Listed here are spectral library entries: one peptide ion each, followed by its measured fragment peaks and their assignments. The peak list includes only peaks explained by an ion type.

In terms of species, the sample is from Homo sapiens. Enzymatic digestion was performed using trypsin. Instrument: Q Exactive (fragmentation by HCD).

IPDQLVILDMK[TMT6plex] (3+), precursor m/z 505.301
* m/z=183.149 RelativeIntensity=3 assignment=a2+
* m/z=199.181 RelativeIntensity=5 assignment=int(IL-CO)
* m/z=201.124 RelativeIntensity=5 assignment=int(LD-CO)
* m/z=211.144 RelativeIntensity=3 assignment=b2+
* m/z=213.087 RelativeIntensity=16 assignment=int(PD)
* m/z=213.160 RelativeIntensity=4 assignment=int(LV)
* m/z=214.155 RelativeIntensity=3 assignment=int(QL-CO)
* m/z=227.176 RelativeIntensity=3 assignment=int(IL)
* m/z=229.118 RelativeIntensity=6 assignment=int(LD)
* m/z=230.170 RelativeIntensity=32 assignment=tag ion
* m/z=242.150 RelativeIntensity=5 assignment=int(QL)
* m/z=244.093 RelativeIntensity=8 assignment=int(DQ)
* m/z=326.171 RelativeIntensity=7 assignment=b3+
* m/z=341.146 RelativeIntensity=80 assignment=int(PDQ)
* m/z=341.217 RelativeIntensity=4 assignment=int(QLV)
* m/z=357.177 RelativeIntensity=6 assignment=int(DQL)
* m/z=376.276 RelativeIntensity=100 assignment=y1+
* m/z=426.235 RelativeIntensity=20 assignment=a4+
* m/z=436.219 RelativeIntensity=4 assignment=b4-H2O+
* m/z=437.202 RelativeIntensity=7 assignment=b4-NH3+
* m/z=454.230 RelativeIntensity=80 assignment=b4+
* m/z=507.317 RelativeIntensity=91 assignment=y2+
* m/z=539.319 RelativeIntensity=20 assignment=a5+
* m/z=550.286 RelativeIntensity=3 assignment=b5-NH3+
* m/z=553.298 RelativeIntensity=44 assignment=int(PDQLV)
* m/z=567.314 RelativeIntensity=32 assignment=b5+
* m/z=604.333 RelativeIntensity=10 assignment=y3-H2O+
* m/z=622.343 RelativeIntensity=81 assignment=y3+
* m/z=638.387 RelativeIntensity=14 assignment=a6+
* m/z=649.354 RelativeIntensity=5 assignment=b6-NH3+
* m/z=666.382 RelativeIntensity=28 assignment=b6+
* m/z=717.415 RelativeIntensity=4 assignment=y4-H2O+
* m/z=735.428 RelativeIntensity=18 assignment=y4+
* m/z=779.465 RelativeIntensity=5 assignment=b7+
* m/z=848.516 RelativeIntensity=3 assignment=y5+
How sure: confident, 99%

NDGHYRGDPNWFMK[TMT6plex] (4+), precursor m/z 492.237
* m/z=120.081 RelativeIntensity=77 assignment=F immonium
* m/z=159.092 RelativeIntensity=100 assignment=W immonium
* m/z=167.093 RelativeIntensity=3 assignment=int(GH-CO)
* m/z=195.088 RelativeIntensity=4 assignment=int(GH)
* m/z=212.103 RelativeIntensity=12 assignment=int(PN)
* m/z=230.077 RelativeIntensity=5 assignment=b2+
* m/z=230.170 RelativeIntensity=24 assignment=tag ion
* m/z=376.276 RelativeIntensity=79 assignment=y1+
* m/z=396.162 RelativeIntensity=5 assignment=a4+
* m/z=424.157 RelativeIntensity=5 assignment=b4+
* m/z=449.674 RelativeIntensity=12 assignment=b8-NH3++
* m/z=458.189 RelativeIntensity=20 assignment=b8++
* m/z=506.716 RelativeIntensity=5 assignment=b9++
* m/z=507.216 RelativeIntensity=5 assignment=b9++ isotope
* m/z=507.316 RelativeIntensity=97 assignment=y2+
* m/z=555.223 RelativeIntensity=5 assignment=b10-NH3++
* m/z=563.736 RelativeIntensity=13 assignment=b10++
* m/z=654.385 RelativeIntensity=17 assignment=y3+
* m/z=898.347 RelativeIntensity=5 assignment=b8-NH3+
* m/z=915.369 RelativeIntensity=24 assignment=b8+
* m/z=1098.470 RelativeIntensity=4 assignment=a10+
* m/z=1109.445 RelativeIntensity=4 assignment=b10-NH3+
* m/z=1126.466 RelativeIntensity=18 assignment=b10+
How sure: confident, 99%

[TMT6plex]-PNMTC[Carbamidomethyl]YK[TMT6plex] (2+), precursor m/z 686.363
* m/z=136.075 RelativeIntensity=5 assignment=Y immonium
* m/z=230.170 RelativeIntensity=100 assignment=tag ion
* m/z=376.275 RelativeIntensity=28 assignment=y1+
* m/z=413.269 RelativeIntensity=6 assignment=a2+
* m/z=441.265 RelativeIntensity=12 assignment=b2+
* m/z=539.339 RelativeIntensity=12 assignment=y2+
* m/z=544.311 RelativeIntensity=10 assignment=a3+
* m/z=572.306 RelativeIntensity=10 assignment=b3+
* m/z=645.356 RelativeIntensity=2 assignment=a4+
* m/z=673.353 RelativeIntensity=10 assignment=b4+
* m/z=677.354 RelativeIntensity=4 assignment=parent-H2O++
* m/z=682.341 RelativeIntensity=2 assignment=y3-NH3+
* m/z=699.369 RelativeIntensity=12 assignment=y3+
* m/z=800.416 RelativeIntensity=13 assignment=y4+
* m/z=805.386 RelativeIntensity=5 assignment=a5+
* m/z=833.386 RelativeIntensity=8 assignment=b5+
* m/z=931.460 RelativeIntensity=10 assignment=y5+
* m/z=968.451 RelativeIntensity=4 assignment=a6+
* m/z=996.443 RelativeIntensity=4 assignment=b6+
How sure: confident, 99%